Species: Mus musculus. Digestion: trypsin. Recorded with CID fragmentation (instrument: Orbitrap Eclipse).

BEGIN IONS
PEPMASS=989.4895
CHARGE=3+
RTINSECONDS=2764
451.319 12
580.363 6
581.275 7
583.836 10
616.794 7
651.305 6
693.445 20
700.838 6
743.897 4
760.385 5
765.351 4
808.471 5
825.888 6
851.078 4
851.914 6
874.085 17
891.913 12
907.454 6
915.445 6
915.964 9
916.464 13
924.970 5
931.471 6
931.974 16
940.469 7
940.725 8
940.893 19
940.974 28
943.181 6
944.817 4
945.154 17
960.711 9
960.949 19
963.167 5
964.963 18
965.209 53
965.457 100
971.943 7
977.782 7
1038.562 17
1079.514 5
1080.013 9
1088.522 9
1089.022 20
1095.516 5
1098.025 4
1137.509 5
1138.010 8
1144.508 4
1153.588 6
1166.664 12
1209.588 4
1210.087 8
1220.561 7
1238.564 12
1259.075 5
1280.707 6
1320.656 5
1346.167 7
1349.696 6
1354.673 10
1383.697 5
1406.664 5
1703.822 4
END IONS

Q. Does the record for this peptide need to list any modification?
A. Yes. To be listed: a TMTpro tag on the N-terminus, a TMTpro tag on K1, phosphorylation on S7 and a TMTpro tag on K17.

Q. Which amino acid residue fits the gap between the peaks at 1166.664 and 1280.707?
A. Measured gap 114.043 versus residue mass 114.043: a match to asparagine (N).

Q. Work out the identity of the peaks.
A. y(1) (451.319) | y(2) (580.363) | b(5)++ (583.836) | y(3) (693.445) | b(8)-H3PO4++ (743.897) | y(10)++ (760.385) | y(4) (808.471) | y(12)-H3PO4++ (851.914) | b(11)-H3PO4++ (915.964) | b(11)-H3PO4++ isotope (916.464) | y(6) (1038.562) | b(14)-H3PO4++ (1088.522) | b(14)-H3PO4++ isotope (1089.022) | b(14)++ (1137.509) | b(14)++ isotope (1138.010) | y(7) (1153.588) | b(5) (1166.664) | b(16)-H3PO4++ (1209.588) | b(16)-H3PO4++ isotope (1210.087) | b(6) (1280.707)

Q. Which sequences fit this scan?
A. [TMTpro]-K[TMTpro]QGEDNS[Phospho]HTQDTEDLEK[TMTpro] (prob. 0.98)

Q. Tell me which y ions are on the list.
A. y1, y2, y3, y4, y6, y7 and y10.